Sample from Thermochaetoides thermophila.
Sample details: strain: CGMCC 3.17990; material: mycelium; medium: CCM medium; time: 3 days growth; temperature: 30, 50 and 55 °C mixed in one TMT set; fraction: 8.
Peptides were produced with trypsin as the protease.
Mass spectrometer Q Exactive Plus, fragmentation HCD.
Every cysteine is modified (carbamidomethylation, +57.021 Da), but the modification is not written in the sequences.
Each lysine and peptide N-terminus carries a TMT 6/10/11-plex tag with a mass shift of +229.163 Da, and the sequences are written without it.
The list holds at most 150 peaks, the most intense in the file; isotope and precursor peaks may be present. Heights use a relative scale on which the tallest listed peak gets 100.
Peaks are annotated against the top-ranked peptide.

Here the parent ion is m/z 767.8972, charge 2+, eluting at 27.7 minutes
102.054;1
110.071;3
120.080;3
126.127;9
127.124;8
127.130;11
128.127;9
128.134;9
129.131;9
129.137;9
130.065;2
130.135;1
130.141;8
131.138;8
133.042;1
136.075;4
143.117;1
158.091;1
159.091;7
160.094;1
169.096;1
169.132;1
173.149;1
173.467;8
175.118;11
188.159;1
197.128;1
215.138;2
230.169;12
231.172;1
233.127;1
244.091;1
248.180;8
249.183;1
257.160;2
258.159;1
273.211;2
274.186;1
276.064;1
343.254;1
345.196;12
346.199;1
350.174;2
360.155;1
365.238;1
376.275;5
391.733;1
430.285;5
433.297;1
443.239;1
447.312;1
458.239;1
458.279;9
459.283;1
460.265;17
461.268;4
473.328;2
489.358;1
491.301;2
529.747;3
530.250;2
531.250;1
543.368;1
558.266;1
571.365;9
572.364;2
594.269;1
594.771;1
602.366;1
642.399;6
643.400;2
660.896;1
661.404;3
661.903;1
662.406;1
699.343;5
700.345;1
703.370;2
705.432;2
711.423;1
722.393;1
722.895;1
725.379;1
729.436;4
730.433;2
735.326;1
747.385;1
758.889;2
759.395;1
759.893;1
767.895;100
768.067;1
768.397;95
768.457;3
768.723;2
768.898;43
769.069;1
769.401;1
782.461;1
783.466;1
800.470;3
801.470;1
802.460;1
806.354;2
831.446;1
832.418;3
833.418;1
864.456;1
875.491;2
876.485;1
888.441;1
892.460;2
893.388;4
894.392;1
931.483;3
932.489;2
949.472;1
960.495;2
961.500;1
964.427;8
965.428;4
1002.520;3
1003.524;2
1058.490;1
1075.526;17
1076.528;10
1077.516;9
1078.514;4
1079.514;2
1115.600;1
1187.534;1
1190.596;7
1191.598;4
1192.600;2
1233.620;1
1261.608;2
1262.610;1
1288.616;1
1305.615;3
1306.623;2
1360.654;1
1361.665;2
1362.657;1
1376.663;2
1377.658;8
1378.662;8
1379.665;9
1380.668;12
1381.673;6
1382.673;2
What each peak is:
175.12 → y1 +R
274.19 → y2 +V
460.27 → y3 +W
735.33 → y5 +CD
806.35 → y6 +A
893.39 → y7 +S
964.43 → y8 +A
1077.52 → y9 +I
1190.60 → y10 +I
345.20 → b1 +D
458.28 → b2 +I
571.37 → b3 +I
642.40 → b4 +A
729.44 → b5 +S
800.47 → b6 +A
960.50 → b7 +C
1075.53 → b8 +D
1261.61 → b9 +W
158.09 → y1-NH3
257.16 → y2-NH3
443.24 → y3-NH3
558.27 → y4-NH3
711.42 → b5-H2O
782.46 → b6-H2O
430.29 → a2
543.37 → a3
758.89 → parent-H2O^2
767.90 → parent^2
276.06 → int. CD
133.04 → immonium C(cam)
159.09 → immonium W
230.17 → intact tag
126.13 → reporter
127.12 → reporter
127.13 → reporter
128.13 → reporter
128.13 → reporter
129.13 → reporter
129.14 → reporter
130.14 → reporter
130.14 → reporter
131.14 → reporter
160.09 → immonium W M+1
231.17 → intact tag M+1
346.20 → b1 M+1
459.28 → b2 M+1
461.27 → y3 M+1
572.36 → b3 M+1
643.40 → b4 M+1
730.43 → b5 M+1
759.40 → parent-H2O^2 M+1
759.89 → parent-H2O^2 M+2
768.40 → parent^2 M+1
768.90 → parent^2 M+2
769.40 → parent^2 M+3
783.47 → b6-H2O M+1
801.47 → b6 M+1
894.39 → y7 M+1
961.50 → b7 M+1
965.43 → y8 M+1
1076.53 → b8 M+1
1078.51 → y9 M+1
1079.51 → y9 M+2
1191.60 → y10 M+1
1192.60 → y10 M+2
1262.61 → b9 M+1
Ranked matches:
#1 DIIASACDWVR	99%
PTMs: only the fixed ones
Elemental formula: C64[13C]4H108N17[15N]O20S
Precursor error: -0.9 ppm
Share of listed intensity explained: 74%
Precursor neutral mass: 1533.780 Da